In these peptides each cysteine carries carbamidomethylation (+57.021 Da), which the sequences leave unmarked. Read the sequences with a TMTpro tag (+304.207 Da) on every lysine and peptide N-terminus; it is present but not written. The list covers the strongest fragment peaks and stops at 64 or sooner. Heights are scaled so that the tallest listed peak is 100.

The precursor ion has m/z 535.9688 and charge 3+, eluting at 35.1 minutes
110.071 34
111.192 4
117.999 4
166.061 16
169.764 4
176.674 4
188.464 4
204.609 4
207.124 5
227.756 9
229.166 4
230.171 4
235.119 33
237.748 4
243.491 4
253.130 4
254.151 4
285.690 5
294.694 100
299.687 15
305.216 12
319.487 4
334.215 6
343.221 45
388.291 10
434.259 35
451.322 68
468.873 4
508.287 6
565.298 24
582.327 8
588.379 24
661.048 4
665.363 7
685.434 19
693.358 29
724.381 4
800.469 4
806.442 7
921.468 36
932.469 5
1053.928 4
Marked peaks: H immonium = 110.071; internal-PH-CO = 207.124; internal-PH = 235.119; y2++ = 294.694; cleaved tag = 305.216; y3++ = 343.221; b1 = 434.259; y1 = 451.322; b2 = 565.298; y2 = 588.379; a3 = 665.363; y3 = 685.434; b3 = 693.358; b4 = 806.442; b5 = 921.468
Assignment: EMQLDPHK (prob. 0.99)
Modifications: only the fixed ones; Formula: C58[13C]14H118N14[15N]4O20S; Monoisotopic mass: 1604.8842 Da; Mass error: +0.3 ppm; Share of listed intensity explained: 76%; Cleavages seen: 7 of 7; Protein: Fibrosin-1-like protein (FBRSL1, Q9HCM7); Residues: 611-618; Residues the ladder does not order: none

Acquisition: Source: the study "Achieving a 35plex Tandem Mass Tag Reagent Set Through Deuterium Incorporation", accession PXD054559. Species of origin: Homo sapiens. The sample: material: cells. Protein cleavage by trypsin. The spectra were recorded with HCD fragmentation.